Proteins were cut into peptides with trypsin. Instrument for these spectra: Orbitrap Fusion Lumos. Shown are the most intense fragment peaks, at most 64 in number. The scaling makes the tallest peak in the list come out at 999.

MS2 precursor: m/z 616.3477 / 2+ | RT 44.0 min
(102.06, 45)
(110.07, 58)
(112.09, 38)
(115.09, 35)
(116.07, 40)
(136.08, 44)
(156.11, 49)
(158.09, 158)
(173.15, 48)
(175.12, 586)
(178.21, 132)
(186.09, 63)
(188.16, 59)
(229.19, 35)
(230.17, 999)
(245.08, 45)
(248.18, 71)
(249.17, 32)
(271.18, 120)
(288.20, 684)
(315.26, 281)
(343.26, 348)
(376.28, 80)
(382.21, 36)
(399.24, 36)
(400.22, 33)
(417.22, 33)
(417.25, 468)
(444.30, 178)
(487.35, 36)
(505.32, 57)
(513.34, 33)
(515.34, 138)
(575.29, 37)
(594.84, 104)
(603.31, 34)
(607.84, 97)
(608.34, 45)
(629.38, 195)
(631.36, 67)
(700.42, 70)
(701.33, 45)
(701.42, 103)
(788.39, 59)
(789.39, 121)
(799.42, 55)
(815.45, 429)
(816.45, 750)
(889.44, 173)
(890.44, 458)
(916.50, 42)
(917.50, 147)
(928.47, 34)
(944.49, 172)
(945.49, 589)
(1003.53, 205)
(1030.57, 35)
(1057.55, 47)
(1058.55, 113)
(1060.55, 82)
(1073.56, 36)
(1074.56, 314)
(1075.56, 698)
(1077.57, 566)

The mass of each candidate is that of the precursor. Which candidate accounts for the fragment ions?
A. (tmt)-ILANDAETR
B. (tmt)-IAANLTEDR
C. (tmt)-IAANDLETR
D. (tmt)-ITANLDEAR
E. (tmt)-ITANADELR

(E)
Match counts for b and y ions: 3 for A, 3 for B, 3 for C, 8 for D and 13 for E.

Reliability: 99%
Assignments: 102.06 [immonium E] | 112.09 [immonium R-NH3] | 158.09 [y1-NH3] | 175.12 [y1] | 230.17 [intact tag] | 271.18 [y2-NH3] | 288.20 [y2] | 315.26 [a1] | 343.26 [b1] | 399.24 [y3-H2O] | 400.22 [y3-NH3] | 417.25 [y3] | 444.30 [b2] | 487.35 [a3] | 515.34 [b3] | 603.31 [y5] | 629.38 [b4] | 700.42 [b5] | 788.39 [y7] | 815.45 [b6] | 889.44 [y8] | 916.50 [a7] | 944.49 [b7]